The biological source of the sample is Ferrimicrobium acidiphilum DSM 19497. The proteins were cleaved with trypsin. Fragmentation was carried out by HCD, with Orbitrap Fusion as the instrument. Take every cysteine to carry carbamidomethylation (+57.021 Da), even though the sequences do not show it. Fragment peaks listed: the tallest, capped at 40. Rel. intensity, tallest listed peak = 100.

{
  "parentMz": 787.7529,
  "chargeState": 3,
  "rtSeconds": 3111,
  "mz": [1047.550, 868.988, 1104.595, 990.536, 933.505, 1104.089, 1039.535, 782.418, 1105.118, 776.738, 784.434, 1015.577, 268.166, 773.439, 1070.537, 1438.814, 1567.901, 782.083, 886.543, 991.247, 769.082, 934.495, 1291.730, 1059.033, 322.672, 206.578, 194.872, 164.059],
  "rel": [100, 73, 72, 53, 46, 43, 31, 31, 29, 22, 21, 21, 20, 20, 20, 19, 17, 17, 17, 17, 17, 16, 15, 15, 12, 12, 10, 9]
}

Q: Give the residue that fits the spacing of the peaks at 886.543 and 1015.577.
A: That is a gap of 129.034, so it matches glutamate (E) (residue mass 129.043).

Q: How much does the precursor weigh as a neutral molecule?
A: Using (m/z − 1.00728) × 3, the mass is 2360.237 Da.

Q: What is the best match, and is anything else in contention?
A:
#1 GPLNNEGIQFYIELLDRLEK (99%)

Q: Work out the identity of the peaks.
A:
- 773.439: y6
- 886.543: y7
- 1015.577: y8
- 1291.730: y10
- 1438.814: y11
- 868.988: y14++
- 933.505: y15++
- 990.536: y16++
- 1047.550: y17++
- 1104.089: y18++
- 268.166: b3
- 1070.537: b10
- 782.083: parent-NH3+++
- 782.418: parent-NH3+++ isotope
- 1104.595: y18++ isotope